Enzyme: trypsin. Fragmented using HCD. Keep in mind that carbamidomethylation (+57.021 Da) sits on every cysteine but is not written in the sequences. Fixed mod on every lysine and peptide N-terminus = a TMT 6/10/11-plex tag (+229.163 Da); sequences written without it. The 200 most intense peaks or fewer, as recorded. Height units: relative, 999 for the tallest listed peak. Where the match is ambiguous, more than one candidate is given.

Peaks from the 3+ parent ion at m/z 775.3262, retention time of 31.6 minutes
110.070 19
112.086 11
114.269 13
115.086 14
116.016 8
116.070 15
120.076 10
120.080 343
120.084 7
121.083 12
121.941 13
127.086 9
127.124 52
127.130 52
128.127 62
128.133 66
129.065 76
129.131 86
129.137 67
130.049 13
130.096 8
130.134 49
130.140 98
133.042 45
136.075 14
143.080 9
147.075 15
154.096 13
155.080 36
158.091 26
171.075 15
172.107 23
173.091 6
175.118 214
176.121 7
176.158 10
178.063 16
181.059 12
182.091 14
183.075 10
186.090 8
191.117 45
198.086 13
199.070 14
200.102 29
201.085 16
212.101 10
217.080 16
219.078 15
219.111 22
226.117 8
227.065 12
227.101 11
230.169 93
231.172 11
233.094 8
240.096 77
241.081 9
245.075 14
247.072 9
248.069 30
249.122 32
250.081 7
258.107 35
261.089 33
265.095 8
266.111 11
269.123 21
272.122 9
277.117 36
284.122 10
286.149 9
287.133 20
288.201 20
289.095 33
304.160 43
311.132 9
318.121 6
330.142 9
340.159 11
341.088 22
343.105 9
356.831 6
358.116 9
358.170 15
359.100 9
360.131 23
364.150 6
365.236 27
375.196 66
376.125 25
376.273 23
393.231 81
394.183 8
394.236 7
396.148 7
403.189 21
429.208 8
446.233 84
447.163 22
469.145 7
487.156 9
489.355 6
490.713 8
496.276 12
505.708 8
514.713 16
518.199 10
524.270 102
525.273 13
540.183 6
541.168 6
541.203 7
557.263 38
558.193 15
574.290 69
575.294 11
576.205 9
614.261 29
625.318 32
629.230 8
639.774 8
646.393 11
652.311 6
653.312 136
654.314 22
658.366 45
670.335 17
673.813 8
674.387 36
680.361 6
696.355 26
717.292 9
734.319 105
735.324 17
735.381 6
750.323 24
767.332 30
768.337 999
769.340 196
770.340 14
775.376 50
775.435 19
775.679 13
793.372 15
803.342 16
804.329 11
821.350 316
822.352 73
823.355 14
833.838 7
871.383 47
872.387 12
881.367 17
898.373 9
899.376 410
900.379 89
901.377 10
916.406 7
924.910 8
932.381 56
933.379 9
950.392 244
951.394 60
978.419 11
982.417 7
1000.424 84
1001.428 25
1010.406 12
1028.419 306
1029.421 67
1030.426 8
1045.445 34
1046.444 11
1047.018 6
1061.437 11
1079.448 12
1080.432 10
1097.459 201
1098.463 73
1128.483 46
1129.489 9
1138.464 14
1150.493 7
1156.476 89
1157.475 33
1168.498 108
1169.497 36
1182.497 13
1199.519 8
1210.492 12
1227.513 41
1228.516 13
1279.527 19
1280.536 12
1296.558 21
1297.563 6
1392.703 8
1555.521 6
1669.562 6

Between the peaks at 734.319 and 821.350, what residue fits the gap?
The two peaks differ by 87.031; this matches serine (S), residue mass 87.032.

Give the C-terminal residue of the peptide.
Arginine, written R.

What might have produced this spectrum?
YMEDMEQAFESCQAAER [very high]

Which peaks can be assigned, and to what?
{"112.086": "imm R-17", "115.086": "internal-AA-28", "120.080": "imm F", "121.083": "imm F isotope", "127.124": "reporter ion", "127.130": "reporter ion", "128.127": "reporter ion", "128.133": "reporter ion", "129.131": "reporter ion", "129.137": "reporter ion", "130.134": "reporter ion", "130.140": "reporter ion", "133.042": "imm C(cam)", "136.075": "imm Y", "143.080": "internal-AA", "158.091": "y1-17", "172.107": "internal-QA-28", "173.091": "internal-AE-28", "175.118": "y1", "176.121": "y1 isotope", "183.075": "internal-AE-18", "191.117": "internal-AF-28", "199.070": "internal-ES-18", "200.102": "internal-QA", "201.085": "internal-AE", "217.080": "internal-ES", "219.078": "internal-DM-28", "219.111": "internal-AF", "227.065": "internal-ED-18", "230.169": "whole tag", "231.172": "whole tag isotope", "233.094": "internal-ME-28", "240.096": "internal-EQ-18", "245.075": "internal-ED", "247.072": "internal-DM", "248.069": "internal-SC", "249.122": "internal-FE-28", "258.107": "internal-EQ", "261.089": "internal-ME", "272.122": "internal-AAE", "277.117": "internal-FE", "286.149": "y2-18", "287.133": "y2-17", "289.095": "internal-CQ", "304.160": "y2", "358.116": "internal-SCQ-18", "358.170": "y3-17", "360.131": "internal-CQA", "364.150": "internal-FES", "365.236": "a1", "375.196": "y3", "376.125": "internal-SCQ", "393.231": "b1", "394.236": "b1 isotope", "429.208": "y4-17", "446.233": "y4", "447.163": "internal-SCQA", "496.276": "a2", "524.270": "b2", "525.273": "b2 isotope", "557.263": "y5-17", "574.290": "y5", "575.294": "y5 isotope", "625.318": "a3", "639.774": "y11-18(2+)", "653.312": "b3", "654.314": "b3 isotope", "717.292": "y6-17", "734.319": "y6", "735.324": "y6 isotope", "750.323": "b4-18", "768.337": "b4", "769.340": "b4 isotope", "770.340": "b4 2nd isotope", "803.342": "y7-18", "804.329": "y7-17", "821.350": "y7", "822.352": "y7 isotope", "823.355": "y7 2nd isotope", "871.383": "a5", "872.387": "a5 isotope", "881.367": "b5-18", "899.376": "b5", "900.379": "b5 isotope", "901.377": "b5 2nd isotope", "932.381": "y8-18", "933.379": "y8-18 isotope", "950.392": "y8", "951.394": "y8 isotope", "1000.424": "a6", "1001.428": "a6 isotope", "1010.406": "b6-18", "1028.419": "b6", "1029.421": "b6 isotope", "1030.426": "b6 2nd isotope", "1079.448": "y9-18", "1080.432": "y9-17", "1097.459": "y9", "1098.463": "y9 isotope", "1128.483": "a7", "1129.489": "a7 isotope", "1138.464": "b7-18", "1150.493": "y10-18", "1156.476": "b7", "1157.475": "b7 isotope", "1168.498": "y10", "1169.497": "y10 isotope", "1199.519": "a8", "1210.492": "b8-17", "1227.513": "b8", "1228.516": "b8 isotope", "1279.527": "y11-17", "1280.536": "y11-17 isotope", "1296.558": "y11", "1297.563": "y11 isotope"}

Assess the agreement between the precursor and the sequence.
Against the calculated m/z of 775.3325, the error is -8.2 ppm.

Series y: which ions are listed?
y1, y2, y3, y4, y5, y6, y7, y8, y9, y10 and y11.

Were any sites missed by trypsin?
No missed cleavages.

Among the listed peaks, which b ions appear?
b1, b2, b3, b4, b5, b6, b7 and b8.